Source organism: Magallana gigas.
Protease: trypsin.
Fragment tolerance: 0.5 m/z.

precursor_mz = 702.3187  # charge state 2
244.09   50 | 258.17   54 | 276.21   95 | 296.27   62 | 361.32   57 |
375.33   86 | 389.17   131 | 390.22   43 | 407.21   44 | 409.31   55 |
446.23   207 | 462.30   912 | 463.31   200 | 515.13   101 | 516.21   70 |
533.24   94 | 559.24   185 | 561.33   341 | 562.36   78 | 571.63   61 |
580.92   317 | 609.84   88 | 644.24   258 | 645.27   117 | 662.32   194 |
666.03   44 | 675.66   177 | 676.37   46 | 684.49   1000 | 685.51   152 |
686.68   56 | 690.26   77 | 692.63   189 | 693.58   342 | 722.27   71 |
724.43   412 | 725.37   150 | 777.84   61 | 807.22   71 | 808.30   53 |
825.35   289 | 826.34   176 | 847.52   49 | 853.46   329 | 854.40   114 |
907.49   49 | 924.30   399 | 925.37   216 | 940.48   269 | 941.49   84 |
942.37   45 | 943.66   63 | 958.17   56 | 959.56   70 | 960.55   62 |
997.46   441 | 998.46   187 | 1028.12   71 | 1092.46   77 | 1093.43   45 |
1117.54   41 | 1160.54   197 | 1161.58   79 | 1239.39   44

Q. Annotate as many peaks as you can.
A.
- y2 +EK, 276.21
- y3 +V, 375.33
- y4 +S, 462.30
- y5 +V, 561.33
- y6 +Y, 724.43
- y7 +E, 853.46
- y8 +S, 940.48
- y9 +G, 997.46
- y10 +Y, 1160.54
- y10 2+, 580.92
- b2 +EN, 244.09
- b3 +Y, 407.21
- b8, 942.37
- y2-H2O, 258.17
- b3-H2O, 389.17
- b4-H2O, 446.23
- b5-H2O, 533.24
- b6-H2O, 662.32
- b7-H2O, 825.35
- b8-H2O, 924.30
- precursor-H2O 2+, 693.58
- y4 13C, 463.31
- y5 13C, 562.36
- y6 13C, 725.37
- y7 13C, 854.40
- y8 13C, 941.49
- y9 13C, 998.46
- y10 13C, 1161.58

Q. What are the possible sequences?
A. ENYGSEYVSVEK
Chance of being right: 0.99